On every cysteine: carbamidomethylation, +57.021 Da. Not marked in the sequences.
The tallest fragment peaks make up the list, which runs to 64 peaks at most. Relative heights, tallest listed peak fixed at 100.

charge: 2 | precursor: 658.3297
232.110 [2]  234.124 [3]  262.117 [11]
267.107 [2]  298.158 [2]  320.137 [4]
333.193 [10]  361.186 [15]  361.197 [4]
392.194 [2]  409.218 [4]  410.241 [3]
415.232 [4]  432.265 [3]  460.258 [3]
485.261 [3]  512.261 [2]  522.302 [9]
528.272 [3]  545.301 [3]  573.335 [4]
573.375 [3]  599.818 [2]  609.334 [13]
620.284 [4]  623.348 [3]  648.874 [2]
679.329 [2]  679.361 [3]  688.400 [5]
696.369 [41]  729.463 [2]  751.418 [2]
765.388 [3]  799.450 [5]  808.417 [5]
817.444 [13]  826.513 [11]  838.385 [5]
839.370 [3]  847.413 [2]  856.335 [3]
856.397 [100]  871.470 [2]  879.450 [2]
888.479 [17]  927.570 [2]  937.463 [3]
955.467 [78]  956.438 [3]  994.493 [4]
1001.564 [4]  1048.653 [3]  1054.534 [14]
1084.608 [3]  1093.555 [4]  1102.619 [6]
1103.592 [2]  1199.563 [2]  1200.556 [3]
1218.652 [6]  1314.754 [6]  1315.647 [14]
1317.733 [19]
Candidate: GGFVVCSSLFSR, probability 0.99
Formula: C58H90N16O17S; Monoisotopic mass: 1314.6391 Da; Matched intensity: 63%; Protein: GPR158/179 extracellular domain-containing protein (XAT740_LOCUS40768, A0A815UYN1)
Fragment assignments: 856.397 = y7 | 955.467 = y8 | 696.369 = y6 | 361.186 = b4 | 1315.647 = precursor | 1054.534 = y9 | 609.334 = y5 | 262.117 = b3 | 333.193 = a4 | 522.302 = y4 | 838.385 = y7-H2O | 620.284 = b6 | 409.218 = y3 | 234.124 = a3 | 839.370 = y7-NH3 | 460.258 = b5 | 937.463 = y8-H2O | 392.194 = y3-NH3

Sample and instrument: Source species: Adineta vaga. Conditions of this sample: material: whole animal soluble protein extract. Digested with trypsin. Data acquired on timsTOF Pro.